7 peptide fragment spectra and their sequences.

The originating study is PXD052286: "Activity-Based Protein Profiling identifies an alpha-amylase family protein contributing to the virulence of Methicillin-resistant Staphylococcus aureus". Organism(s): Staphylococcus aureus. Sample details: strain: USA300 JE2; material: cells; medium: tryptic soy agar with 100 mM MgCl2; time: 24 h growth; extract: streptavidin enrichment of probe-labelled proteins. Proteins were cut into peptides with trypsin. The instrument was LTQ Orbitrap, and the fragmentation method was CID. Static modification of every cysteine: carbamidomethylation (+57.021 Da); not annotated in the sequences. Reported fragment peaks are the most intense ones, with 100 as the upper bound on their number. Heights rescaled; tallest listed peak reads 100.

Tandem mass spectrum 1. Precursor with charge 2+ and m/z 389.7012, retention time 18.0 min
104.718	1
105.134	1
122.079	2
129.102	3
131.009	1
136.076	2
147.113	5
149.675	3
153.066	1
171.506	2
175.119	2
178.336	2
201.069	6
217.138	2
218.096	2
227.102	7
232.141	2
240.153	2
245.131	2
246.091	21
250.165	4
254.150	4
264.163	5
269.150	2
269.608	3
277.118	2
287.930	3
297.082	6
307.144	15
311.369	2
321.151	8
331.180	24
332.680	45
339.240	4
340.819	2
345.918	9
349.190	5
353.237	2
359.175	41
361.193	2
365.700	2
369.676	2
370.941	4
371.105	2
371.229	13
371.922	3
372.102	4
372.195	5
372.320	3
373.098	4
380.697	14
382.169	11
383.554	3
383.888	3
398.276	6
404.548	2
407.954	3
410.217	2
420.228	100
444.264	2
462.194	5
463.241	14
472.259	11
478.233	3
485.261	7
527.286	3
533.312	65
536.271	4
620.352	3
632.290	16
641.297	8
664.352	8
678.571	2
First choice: GGMILCK
Match probability: 99%
Backbone bonds with an ion: 6 of 6; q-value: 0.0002; Protein: Serine hydroxymethyltransferase (glyA, P66803); Order not fixed by the main ion series: none
Fragment ions: 147.113 -> y(1)+, 307.144 -> y(2)+, 420.228 -> y(3)+, 533.312 -> y(4)+, 664.352 -> y(5)+, 332.680 -> y(5)++, 361.193 -> y(6)++, 246.091 -> b(3)+, 359.175 -> b(4)+, 472.259 -> b(5)+, 632.290 -> b(6)+, 129.102 -> y(1)-H2O+, 218.096 -> a(3)+, 331.180 -> a(4)+, 444.264 -> a(5)+, 380.697 -> precursor-H2O++, 217.138 -> int(MI-CO), 245.131 -> int(MI)

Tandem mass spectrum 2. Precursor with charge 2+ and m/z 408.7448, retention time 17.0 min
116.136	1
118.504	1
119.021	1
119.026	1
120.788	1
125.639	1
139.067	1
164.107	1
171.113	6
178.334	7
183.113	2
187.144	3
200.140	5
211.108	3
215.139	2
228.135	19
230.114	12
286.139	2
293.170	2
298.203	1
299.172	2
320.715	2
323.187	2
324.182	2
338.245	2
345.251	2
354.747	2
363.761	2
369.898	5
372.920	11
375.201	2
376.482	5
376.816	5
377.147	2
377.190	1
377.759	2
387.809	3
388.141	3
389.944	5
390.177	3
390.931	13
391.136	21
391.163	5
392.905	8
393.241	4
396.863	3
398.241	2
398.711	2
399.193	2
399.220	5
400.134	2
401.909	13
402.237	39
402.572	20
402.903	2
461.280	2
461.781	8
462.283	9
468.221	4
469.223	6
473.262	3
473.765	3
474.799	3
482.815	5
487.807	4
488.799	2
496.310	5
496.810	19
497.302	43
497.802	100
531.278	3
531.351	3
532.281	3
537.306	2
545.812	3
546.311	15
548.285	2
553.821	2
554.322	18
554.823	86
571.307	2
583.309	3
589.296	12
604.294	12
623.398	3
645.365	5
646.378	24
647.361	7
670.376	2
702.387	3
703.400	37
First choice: IGDSVVVK
Match probability: 90%
Backbone bonds with an ion: 6 of 7; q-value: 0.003; Order not fixed by the main ion series: S4-V5
Fragment ions: 345.251 -> y(3)+, 531.351 -> y(5)+, 646.378 -> y(6)+, 703.400 -> y(7)+, 171.113 -> b(2)+, 286.139 -> b(3)+, 571.307 -> b(6)+, 670.376 -> b(7)+

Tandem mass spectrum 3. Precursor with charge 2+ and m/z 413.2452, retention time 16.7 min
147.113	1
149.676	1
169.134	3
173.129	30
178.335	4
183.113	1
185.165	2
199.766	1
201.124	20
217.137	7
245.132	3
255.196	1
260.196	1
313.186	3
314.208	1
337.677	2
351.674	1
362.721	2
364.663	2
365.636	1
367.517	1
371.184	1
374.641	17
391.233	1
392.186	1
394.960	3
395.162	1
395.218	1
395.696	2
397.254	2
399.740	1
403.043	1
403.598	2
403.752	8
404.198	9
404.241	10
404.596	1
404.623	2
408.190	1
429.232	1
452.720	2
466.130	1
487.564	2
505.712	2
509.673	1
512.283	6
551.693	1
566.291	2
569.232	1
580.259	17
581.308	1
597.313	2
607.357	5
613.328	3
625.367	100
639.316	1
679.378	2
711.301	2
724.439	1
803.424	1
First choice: TVLDHLK
Match probability: 99%
Backbone bonds with an ion: 6 of 6; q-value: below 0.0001; Protein: Phosphopentomutase (deoB, P63925); Order not fixed by the main ion series: none
Fragment ions: 147.113 -> y(1)+, 260.196 -> y(2)+, 397.254 -> y(3)+, 512.283 -> y(4)+, 625.367 -> y(5)+, 313.186 -> y(5)++, 724.439 -> y(6)+, 362.721 -> y(6)++, 201.124 -> b(2)+, 314.208 -> b(3)+, 429.232 -> b(4)+, 566.291 -> b(5)+, 679.378 -> b(6)+, 607.357 -> y(5)-H2O+, 183.113 -> b(2)-H2O+, 173.129 -> a(2)+, 404.241 -> precursor-H2O++

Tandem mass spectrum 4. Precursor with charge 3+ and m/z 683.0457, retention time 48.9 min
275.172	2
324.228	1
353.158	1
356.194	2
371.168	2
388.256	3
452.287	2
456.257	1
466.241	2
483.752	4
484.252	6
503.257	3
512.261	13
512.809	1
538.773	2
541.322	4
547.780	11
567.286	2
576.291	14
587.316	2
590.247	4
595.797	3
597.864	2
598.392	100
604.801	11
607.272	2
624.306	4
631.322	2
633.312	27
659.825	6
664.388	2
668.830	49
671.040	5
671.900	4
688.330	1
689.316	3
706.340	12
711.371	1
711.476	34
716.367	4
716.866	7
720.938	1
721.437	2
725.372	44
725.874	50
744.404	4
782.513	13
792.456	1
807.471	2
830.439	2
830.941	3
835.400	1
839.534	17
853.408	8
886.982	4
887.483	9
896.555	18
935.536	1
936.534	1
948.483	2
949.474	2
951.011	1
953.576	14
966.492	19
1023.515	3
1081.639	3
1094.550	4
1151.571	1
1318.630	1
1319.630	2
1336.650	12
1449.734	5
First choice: QVTDYVFIGAGGGAIPLLQK
Match probability: 99%
Backbone bonds with an ion: 13 of 19; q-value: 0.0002; Protein: Probable malate:quinone oxidoreductase 2 (mqo2, P65424); Order not fixed by the main ion series: Q1-Y5, P16-L17, Q19-K20
Fragment ions: 275.172 -> y(2)+, 388.256 -> y(3)+, 598.392 -> y(5)+, 711.476 -> y(6)+, 782.513 -> y(7)+, 839.534 -> y(8)+, 896.555 -> y(9)+, 953.576 -> y(10)+, 512.809 -> y(11)++, 1081.639 -> y(12)+, 541.322 -> y(12)++, 597.864 -> y(13)++, 720.938 -> y(15)++, 607.272 -> b(5)+, 706.340 -> b(6)+, 853.408 -> b(7)+, 966.492 -> b(8)+, 1023.515 -> b(9)+, 1094.550 -> b(10)+, 1151.571 -> b(11)+, 1336.650 -> b(14)+, 1449.734 -> b(15)+, 590.247 -> b(5)-NH3+, 688.330 -> b(6)-H2O+, 689.316 -> b(6)-NH3+, 835.400 -> b(7)-H2O+, 948.483 -> b(8)-H2O+, 949.474 -> b(8)-NH3+, 1319.630 -> b(14)-NH3+, 324.228 -> int(IPL), 452.287 -> int(PLLQ), 721.437 -> y(15)++ M+1

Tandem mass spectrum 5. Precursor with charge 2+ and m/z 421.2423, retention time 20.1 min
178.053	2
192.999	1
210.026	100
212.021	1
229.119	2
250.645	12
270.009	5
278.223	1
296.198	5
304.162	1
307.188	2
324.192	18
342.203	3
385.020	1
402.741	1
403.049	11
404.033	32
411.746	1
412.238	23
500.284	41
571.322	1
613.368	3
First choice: EVIPVER
Match probability: 85%
Runners-up: something unlisted (15%)
Backbone bonds with an ion: 3 of 6; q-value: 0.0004; Order not fixed by the main ion series: E1-V2, P4-V5, E6-R7
Fragment ions: 304.162 -> y(2)+, 500.284 -> y(4)+, 250.645 -> y(4)++, 613.368 -> y(5)+, 307.188 -> y(5)++, 229.119 -> b(2)+, 342.203 -> b(3)+, 324.192 -> b(3)-H2O+, 412.238 -> precursor-H2O++

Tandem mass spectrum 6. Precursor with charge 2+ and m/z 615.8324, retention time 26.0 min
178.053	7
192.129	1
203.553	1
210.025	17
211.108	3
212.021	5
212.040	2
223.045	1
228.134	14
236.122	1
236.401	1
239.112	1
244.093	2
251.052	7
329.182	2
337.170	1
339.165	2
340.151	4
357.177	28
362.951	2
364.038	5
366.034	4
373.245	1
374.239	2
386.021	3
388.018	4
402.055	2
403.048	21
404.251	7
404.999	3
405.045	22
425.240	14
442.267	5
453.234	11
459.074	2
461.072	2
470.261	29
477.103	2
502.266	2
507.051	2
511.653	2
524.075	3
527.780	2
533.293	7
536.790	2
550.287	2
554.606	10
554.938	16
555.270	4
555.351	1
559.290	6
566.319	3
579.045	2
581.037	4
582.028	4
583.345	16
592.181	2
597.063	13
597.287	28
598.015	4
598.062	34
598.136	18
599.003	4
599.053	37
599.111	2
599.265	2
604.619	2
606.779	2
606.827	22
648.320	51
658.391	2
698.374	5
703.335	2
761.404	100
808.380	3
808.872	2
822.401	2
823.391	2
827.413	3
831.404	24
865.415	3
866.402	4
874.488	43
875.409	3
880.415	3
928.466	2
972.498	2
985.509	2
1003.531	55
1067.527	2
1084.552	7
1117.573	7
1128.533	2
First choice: INEIIDETGVK
Match probability: 99%
Backbone bonds with an ion: 9 of 10; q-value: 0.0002; Protein: Polyribonucleotide nucleotidyltransferase (pnp, Q99UJ8); Order not fixed by the main ion series: G9-V10
Fragment ions: 404.251 -> y(4)+, 533.293 -> y(5)+, 648.320 -> y(6)+, 761.404 -> y(7)+, 874.488 -> y(8)+, 1003.531 -> y(9)+, 502.266 -> y(9)++, 1117.573 -> y(10)+, 559.290 -> y(10)++, 228.134 -> b(2)+, 357.177 -> b(3)+, 470.261 -> b(4)+, 583.345 -> b(5)+, 698.374 -> b(6)+, 827.413 -> b(7)+, 928.466 -> b(8)+, 1084.552 -> b(10)+, 550.287 -> y(10)-H2O++, 211.108 -> b(2)-NH3+, 339.165 -> b(3)-H2O+, 340.151 -> b(3)-NH3+, 453.234 -> b(4)-NH3+, 566.319 -> b(5)-NH3+, 1067.527 -> b(10)-NH3+, 329.182 -> a(3)+, 442.267 -> a(4)+, 555.351 -> a(5)+, 606.827 -> precursor-H2O++, 244.093 -> int(NE)

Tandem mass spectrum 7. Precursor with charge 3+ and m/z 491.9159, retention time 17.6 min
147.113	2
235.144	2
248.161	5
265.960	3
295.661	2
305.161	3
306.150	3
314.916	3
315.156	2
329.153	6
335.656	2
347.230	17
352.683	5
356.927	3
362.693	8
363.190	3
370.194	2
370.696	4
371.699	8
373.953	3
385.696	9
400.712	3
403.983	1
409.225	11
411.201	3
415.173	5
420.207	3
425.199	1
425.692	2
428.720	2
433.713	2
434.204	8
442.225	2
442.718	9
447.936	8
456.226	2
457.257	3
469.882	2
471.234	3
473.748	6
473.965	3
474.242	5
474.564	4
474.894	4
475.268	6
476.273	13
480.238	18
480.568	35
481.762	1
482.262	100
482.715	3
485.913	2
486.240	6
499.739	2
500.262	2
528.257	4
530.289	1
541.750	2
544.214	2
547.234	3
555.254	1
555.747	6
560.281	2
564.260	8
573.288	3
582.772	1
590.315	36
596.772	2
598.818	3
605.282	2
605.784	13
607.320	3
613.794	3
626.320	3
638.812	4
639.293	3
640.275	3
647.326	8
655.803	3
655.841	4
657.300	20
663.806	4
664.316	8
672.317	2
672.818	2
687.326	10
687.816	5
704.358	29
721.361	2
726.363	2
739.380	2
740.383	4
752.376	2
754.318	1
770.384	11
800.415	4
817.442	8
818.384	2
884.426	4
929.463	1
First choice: YNHIELNNEVTK
Match probability: 99%
Backbone bonds with an ion: 11 of 11; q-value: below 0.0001; Order not fixed by the main ion series: none
Fragment ions: 147.113 -> y(1)+, 248.161 -> y(2)+, 347.230 -> y(3)+, 476.273 -> y(4)+, 590.315 -> y(5)+, 295.661 -> y(5)++, 704.358 -> y(6)+, 352.683 -> y(6)++, 817.442 -> y(7)+, 409.225 -> y(7)++, 473.748 -> y(8)++, 530.289 -> y(9)++, 598.818 -> y(10)++, 655.841 -> y(11)++, 415.173 -> b(3)+, 528.257 -> b(4)+, 657.300 -> b(5)+, 329.153 -> b(5)++, 770.384 -> b(6)+, 385.696 -> b(6)++, 884.426 -> b(7)+, 442.718 -> b(7)++, 499.739 -> b(8)++, 564.260 -> b(9)++, 613.794 -> b(10)++, 664.316 -> b(11)++, 573.288 -> y(5)-NH3+, 687.326 -> y(6)-NH3+, 800.415 -> y(7)-NH3+, 400.712 -> y(7)-NH3++, 929.463 -> y(8)-NH3+, 647.326 -> y(11)-NH3++, 639.293 -> b(5)-H2O+, 640.275 -> b(5)-NH3+, 752.376 -> b(6)-H2O+, 433.713 -> b(7)-H2O++, 434.204 -> b(7)-NH3++, 555.254 -> b(9)-H2O++, 555.747 -> b(9)-NH3++, 605.282 -> b(10)-NH3++, 655.803 -> b(11)-NH3++, 500.262 -> a(4)+, 485.913 -> precursor-H2O+++, 486.240 -> precursor-NH3+++